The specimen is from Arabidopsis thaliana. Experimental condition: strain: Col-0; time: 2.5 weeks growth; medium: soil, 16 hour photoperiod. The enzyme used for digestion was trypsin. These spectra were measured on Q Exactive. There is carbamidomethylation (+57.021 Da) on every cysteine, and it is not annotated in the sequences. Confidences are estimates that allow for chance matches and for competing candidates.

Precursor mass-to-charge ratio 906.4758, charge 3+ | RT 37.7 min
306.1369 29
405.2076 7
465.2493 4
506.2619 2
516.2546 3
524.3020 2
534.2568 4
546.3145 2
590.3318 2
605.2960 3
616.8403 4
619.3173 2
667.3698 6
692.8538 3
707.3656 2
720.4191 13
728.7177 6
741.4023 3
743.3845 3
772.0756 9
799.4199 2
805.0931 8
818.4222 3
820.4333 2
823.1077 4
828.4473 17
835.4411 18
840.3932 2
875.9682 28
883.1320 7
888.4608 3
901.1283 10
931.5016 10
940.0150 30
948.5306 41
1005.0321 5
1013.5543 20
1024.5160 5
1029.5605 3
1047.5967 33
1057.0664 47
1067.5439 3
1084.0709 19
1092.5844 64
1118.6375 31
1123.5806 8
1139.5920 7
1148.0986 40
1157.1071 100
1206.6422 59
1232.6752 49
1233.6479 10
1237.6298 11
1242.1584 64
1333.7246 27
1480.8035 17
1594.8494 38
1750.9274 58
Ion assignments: [(1157.11, "y21(2+)"), (1242.16, "y23(2+)"), (1092.58, "y20(2+)"), (1206.64, "y22(2+)"), (1750.93, "y16"), (1232.68, "y11"), (1057.07, "y19(2+)"), (948.53, "y8"), (1148.10, "y21-H2O(2+)"), (1594.85, "y14"), (1047.60, "y9"), (1118.64, "y10"), (940.02, "y17(2+)"), (875.97, "y16(2+)"), (1333.72, "y12"), (1013.55, "y18(2+)"), (1084.07, "y20-NH3(2+)"), (835.44, "y7"), (1480.80, "y13"), (828.45, "y23(3+)"), (720.42, "y6"), (1237.63, "b12"), (1233.65, "y23-NH3(2+)"), (931.50, "y8-NH3"), (1123.58, "b11"), (667.37, "y12(2+)"), (1005.03, "y18-NH3(2+)"), (1024.52, "b10"), (465.25, "y4"), (616.84, "y11(2+)"), (534.26, "b5"), (605.30, "b6"), (692.85, "b13(2+)"), (818.42, "y7-NH3"), (524.30, "y9(2+)"), (506.26, "a5"), (619.32, "b12(2+)")]
Suggested sequence: AYAVEASFKGVNFTNAVIDRVNFGK [0.99]
Mods: none
Molecular formula: C124H189N33O36
Calculated mass: 2716.3973 Da
Precursor mass error: +3.0 ppm
Explained intensity: 89%
Backbone bonds with an ion: 19 of 24
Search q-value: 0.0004
Measured neutral mass: 2716.406 Da
Order taken from the database: A1-Y2, R20-V21, N22-K25